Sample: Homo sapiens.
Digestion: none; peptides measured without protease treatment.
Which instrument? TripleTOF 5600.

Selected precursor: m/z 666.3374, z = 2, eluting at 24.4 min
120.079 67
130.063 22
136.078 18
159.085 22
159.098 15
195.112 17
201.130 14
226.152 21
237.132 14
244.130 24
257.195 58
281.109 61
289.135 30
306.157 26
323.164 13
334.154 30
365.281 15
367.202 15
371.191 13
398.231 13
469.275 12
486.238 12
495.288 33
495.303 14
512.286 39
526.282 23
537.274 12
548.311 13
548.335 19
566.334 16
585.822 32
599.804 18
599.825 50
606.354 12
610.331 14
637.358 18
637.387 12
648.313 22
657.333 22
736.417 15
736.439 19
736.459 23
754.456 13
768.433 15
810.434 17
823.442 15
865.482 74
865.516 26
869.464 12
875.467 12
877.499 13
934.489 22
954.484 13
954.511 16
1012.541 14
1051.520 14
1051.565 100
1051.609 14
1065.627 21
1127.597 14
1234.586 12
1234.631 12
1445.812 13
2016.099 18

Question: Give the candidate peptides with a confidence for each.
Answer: PPTAKAAVEWFD (0.99)

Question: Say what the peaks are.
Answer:
b10+ 1051.565
b9+ 865.482
imm(F) 120.079
y2+ 281.109
b11++ 599.825
b5+ 495.288
b10++ 526.282
parent-H2O++ 657.333
b8+ 736.439
b7+ 637.358
b2+ 195.112
b6+ 566.334
b4+ 367.202
b6-H2O+ 548.311
internal AAVE 371.191
internal PTAKA 469.275
y11+ 1234.631
internal AVEW 486.238

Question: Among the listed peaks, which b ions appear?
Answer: b2, b4, b5, b6, b7, b8, b9, b10 and b11.